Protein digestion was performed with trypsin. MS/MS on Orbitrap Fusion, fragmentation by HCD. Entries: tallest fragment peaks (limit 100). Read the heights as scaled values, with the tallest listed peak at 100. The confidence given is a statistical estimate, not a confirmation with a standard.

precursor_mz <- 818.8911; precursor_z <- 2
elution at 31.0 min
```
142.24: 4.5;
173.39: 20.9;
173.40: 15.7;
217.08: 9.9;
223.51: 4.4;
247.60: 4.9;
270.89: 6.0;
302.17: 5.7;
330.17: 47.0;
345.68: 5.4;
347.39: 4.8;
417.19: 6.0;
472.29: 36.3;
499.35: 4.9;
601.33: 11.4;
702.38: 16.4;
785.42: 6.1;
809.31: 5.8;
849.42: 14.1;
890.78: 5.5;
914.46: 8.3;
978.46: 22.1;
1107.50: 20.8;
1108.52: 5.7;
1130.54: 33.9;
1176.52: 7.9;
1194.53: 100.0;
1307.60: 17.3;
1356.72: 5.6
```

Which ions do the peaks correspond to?
y4 (472.29); y5 +E (601.33); y6 +T (702.38); y7 +M(ox) (849.42); y8 +E (978.46); y9 +E (1107.50); y10 +S (1194.53); b2 +TD (217.08); b3 +L (330.17); y7-64 (785.42); y8-64 (914.46); y10-64 (1130.54); y10-18 (1176.52); a3 (302.17)

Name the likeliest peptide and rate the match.
TDLISEEM(ox)TEPLSR
Confidence: 99%

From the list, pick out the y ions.
y4, y5, y6, y7, y8, y9 and y10.